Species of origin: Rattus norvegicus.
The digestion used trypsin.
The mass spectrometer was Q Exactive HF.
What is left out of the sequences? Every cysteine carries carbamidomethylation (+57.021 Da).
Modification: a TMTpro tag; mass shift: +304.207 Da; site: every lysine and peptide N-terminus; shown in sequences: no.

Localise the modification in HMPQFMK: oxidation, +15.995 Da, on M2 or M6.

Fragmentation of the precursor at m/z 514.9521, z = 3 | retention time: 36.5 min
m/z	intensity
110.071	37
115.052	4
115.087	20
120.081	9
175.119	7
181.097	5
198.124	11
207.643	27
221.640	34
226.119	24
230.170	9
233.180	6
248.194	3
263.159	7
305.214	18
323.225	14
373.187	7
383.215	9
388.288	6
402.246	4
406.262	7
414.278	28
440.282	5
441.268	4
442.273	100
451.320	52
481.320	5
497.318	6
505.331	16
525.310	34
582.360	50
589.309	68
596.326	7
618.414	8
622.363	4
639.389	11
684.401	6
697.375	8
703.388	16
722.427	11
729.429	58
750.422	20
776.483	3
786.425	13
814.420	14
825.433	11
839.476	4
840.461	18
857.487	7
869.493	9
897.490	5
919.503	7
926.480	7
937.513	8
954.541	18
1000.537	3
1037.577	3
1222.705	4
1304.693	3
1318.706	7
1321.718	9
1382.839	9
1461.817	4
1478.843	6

The modification must be on M2, not on M6, to fit y2 at 582.360, b2 at 589.309 and y3 at 729.429. The residue carrying it is M2: HM(ox)PQFMK.

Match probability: 0.99
Fragment ions:
ion	m/z
Imm-H	110.07
Imm-F	120.08
internal PQ-28	198.12
b1^2	221.64
internal PQ	226.12
intact tag	305.21
internal PQF	373.19
a1	414.28
b1	442.27
y1	451.32
b2-64	525.31
y2	582.36
b2	589.31
b3-64	622.36
y3	729.43
b4-64	750.42
a4	786.43
b4	814.42
y4-18	839.48
y4-17	840.46
y4	857.49
b5-64	897.49
y5-17	937.51
y5	954.54
y6-64	1037.58